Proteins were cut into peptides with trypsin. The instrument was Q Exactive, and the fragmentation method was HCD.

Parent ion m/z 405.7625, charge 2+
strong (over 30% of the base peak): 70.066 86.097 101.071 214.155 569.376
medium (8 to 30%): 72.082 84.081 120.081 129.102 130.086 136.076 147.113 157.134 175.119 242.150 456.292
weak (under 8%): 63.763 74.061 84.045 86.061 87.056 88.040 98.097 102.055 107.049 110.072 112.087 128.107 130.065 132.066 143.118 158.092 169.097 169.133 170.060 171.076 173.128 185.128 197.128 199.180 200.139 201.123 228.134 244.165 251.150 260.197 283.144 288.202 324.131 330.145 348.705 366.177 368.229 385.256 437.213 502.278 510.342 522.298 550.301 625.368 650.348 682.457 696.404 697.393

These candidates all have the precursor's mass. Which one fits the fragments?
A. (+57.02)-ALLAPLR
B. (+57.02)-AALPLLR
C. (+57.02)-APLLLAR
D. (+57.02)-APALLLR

Candidate A. b and y ions matched: 7 for A, 3 for B, 2 for C and 3 for D.

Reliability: good, 90%
Identified fragments: 175.119 -> y(1) +R, 288.202 -> y(2) +L, 385.256 -> y(3) +P, 456.292 -> y(4) +A, 569.376 -> y(5) +L, 682.457 -> y(6) +L, 242.150 -> b(2) +(+57.02)-AL, 158.092 -> y(1)-NH3, 368.229 -> y(3)-NH3, 101.071 -> a(1), 214.155 -> a(2), 157.134 -> int(LA-CO), 169.097 -> int(AP), 185.128 -> int(LA), 70.066 -> imm(P), 86.097 -> imm(L/I), 112.087 -> imm(R-NH3)